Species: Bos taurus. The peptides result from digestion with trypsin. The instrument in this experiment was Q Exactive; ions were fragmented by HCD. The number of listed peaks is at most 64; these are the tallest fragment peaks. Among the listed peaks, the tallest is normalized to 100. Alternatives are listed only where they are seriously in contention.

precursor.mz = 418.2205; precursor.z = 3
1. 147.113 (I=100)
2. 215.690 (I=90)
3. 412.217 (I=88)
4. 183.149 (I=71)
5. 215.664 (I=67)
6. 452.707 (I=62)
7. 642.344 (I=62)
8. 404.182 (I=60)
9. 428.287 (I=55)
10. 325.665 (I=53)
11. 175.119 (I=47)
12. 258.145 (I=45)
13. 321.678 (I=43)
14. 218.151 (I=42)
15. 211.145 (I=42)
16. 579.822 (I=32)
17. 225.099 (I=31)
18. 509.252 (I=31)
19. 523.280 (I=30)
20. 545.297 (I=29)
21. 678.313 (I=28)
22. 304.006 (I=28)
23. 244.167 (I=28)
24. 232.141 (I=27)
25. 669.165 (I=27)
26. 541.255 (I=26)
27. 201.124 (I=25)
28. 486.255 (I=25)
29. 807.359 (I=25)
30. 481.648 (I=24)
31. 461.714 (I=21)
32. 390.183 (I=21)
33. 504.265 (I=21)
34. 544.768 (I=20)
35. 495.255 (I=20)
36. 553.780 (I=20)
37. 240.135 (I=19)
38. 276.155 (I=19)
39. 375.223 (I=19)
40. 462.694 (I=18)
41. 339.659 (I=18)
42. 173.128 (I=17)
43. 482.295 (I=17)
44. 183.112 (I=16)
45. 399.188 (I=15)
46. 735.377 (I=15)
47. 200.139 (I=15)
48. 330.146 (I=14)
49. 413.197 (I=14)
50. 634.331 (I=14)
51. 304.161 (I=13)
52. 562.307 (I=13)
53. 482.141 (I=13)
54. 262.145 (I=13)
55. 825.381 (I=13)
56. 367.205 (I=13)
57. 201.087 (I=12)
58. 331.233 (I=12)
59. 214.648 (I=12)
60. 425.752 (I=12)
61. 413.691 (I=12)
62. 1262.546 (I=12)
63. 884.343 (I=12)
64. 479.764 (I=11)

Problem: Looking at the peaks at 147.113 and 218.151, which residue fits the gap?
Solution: The match is alanine (A): gap 71.038, residue mass 71.037.

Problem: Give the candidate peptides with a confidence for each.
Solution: EC(cam)IRHEPLAK
Estimated probability: 99%

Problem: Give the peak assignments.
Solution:
- y1, 147.113
- y2-18, 200.139
- y2-17, 201.124
- y4^2, 214.648
- y2, 218.151
- y3, 331.233
- b5-18^2, 339.659
- b6-18^2, 404.182
- p-18^3, 412.217
- y7^2, 425.752
- y4, 428.287
- b7-18^2, 452.707
- b7^2, 461.714
- y8^2, 482.295
- b8-18^2, 509.252
- b4-18, 541.255
- b9-18^2, 544.768
- b9^2, 553.780
- y9^2, 562.307
- b5-18, 678.313
- b6-18, 807.359
- b6, 825.381

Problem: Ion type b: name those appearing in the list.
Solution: b6, b7 and b9.